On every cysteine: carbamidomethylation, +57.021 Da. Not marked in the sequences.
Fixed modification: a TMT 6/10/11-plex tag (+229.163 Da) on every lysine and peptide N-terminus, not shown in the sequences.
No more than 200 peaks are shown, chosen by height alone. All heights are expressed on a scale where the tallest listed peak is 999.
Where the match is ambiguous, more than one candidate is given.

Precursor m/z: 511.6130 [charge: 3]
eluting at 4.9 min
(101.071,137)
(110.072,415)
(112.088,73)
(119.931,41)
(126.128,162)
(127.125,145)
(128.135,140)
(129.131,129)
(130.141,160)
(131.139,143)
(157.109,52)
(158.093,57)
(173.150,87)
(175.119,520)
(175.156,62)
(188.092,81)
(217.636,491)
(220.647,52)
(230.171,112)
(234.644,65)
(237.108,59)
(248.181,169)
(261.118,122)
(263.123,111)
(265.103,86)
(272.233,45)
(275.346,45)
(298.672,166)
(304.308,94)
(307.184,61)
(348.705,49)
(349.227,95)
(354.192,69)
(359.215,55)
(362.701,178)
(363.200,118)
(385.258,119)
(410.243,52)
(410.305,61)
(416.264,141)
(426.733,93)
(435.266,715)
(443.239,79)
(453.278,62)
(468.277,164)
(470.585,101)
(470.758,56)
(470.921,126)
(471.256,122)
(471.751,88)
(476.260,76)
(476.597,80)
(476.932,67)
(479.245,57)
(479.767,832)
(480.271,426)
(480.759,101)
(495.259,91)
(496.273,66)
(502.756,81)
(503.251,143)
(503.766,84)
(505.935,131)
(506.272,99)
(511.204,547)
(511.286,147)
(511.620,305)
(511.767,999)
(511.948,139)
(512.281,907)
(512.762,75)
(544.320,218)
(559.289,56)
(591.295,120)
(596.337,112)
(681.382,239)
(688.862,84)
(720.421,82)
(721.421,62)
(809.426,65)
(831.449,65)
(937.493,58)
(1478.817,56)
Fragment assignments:
| m/z | ion |
|---|---|
| 175.12 | y1 |
| 416.26 | y4 |
| 544.32 | y5 |
| 681.38 | y6 |
| 937.49 | y8 |
| 468.28 | b2 |
| 234.64 | b2²⁺ |
| 596.34 | b3 |
| 298.67 | b3²⁺ |
| 362.70 | b4²⁺ |
| 426.73 | b5²⁺ |
| 495.26 | b6²⁺ |
| 559.29 | b7²⁺ |
| 157.11 | y1-H2O |
| 158.09 | y1-NH3 |
| 354.19 | b4-NH3²⁺ |
| 505.94 | precursor-NH3³⁺ |
| 101.07 | Q immonium |
| 110.07 | H immonium |
| 112.09 | R-NH3 immonium |
| 230.17 | tag ion |
| 126.13 | reporter |
| 127.13 | reporter |
| 128.14 | reporter |
| 129.13 | reporter |
| 130.14 | reporter |
| 131.14 | reporter |
| 363.20 | b4²⁺+i |
| 506.27 | precursor-NH3³⁺+i |
Best match: THQQQHQAAVR - very strong
Matched intensity: 32%
Bond coverage: 7 of 10
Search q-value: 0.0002
Taxon: Rattus norvegicus
Neutral mass: 1531.817 Da
Residues the ladder does not order: T1-H2, A8-V10

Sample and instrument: Sample organism: Rattus norvegicus. Adenohypophysis lysed in 8 M urea, reduced, alkylated, trypsin digested, TMT labelled, high-pH reverse-phase fractionated, IMAC phosphopeptide enrichment; EASY-nLC 1200 nanoLC coupled to Q Exactive HF-X, DDA, MaxQuant. Conditions of this sample: material: adenohypophysis; multiplexed conditions: negative control and GnRH (gonadorelin) treated. Proteolytic enzyme: trypsin. The peptide ions were fragmented by HCD.